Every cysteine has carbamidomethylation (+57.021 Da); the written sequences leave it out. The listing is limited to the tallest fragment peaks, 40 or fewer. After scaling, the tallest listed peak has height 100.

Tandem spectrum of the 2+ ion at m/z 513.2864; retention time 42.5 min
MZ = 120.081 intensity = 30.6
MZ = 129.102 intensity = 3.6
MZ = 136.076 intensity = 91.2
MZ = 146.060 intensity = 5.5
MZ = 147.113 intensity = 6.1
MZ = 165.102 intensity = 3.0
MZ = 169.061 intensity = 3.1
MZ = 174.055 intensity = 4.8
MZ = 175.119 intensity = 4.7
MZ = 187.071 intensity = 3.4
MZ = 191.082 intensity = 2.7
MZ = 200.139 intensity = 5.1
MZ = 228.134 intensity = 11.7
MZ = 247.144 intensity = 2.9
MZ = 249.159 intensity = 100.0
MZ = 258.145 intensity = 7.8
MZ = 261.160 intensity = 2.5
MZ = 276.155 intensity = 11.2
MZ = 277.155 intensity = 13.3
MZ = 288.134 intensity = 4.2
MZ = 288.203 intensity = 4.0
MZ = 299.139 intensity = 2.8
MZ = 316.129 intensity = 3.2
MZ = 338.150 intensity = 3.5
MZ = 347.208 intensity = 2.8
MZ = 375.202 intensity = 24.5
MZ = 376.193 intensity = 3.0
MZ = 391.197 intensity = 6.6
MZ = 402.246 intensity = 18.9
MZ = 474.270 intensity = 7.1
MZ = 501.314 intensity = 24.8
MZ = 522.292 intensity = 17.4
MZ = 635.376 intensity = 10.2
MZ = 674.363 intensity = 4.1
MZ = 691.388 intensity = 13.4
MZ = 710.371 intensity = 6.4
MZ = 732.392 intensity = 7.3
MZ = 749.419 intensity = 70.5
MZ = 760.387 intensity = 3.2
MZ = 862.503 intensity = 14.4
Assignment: YINLFVEK
P(correct): 99%
Alternatives: nothing close
PTMs: none
Formula: C50H76N10O13
Precursor error: -1.1 ppm
Matched intensity: 79%
Cleavages seen: 6 of 7
Order taken from the database: F5-V6
Peak annotations:
120.081 Imm-F
129.102 y1-H2O
136.076 Imm-Y
147.113 y1
200.139 int IN-CO
228.134 int IN
247.144 int FV
249.159 a2
258.145 y2-H2O
261.160 int LF
276.155 y2
277.155 b2
375.202 int NLF
391.197 b3
474.270 int NLFV
522.292 y4
635.376 y5
732.392 y6-NH3
749.419 y6
862.503 y7

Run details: Sample conditions: run type: standard. Ions fragmented via HCD. The peptides are synthetic standards.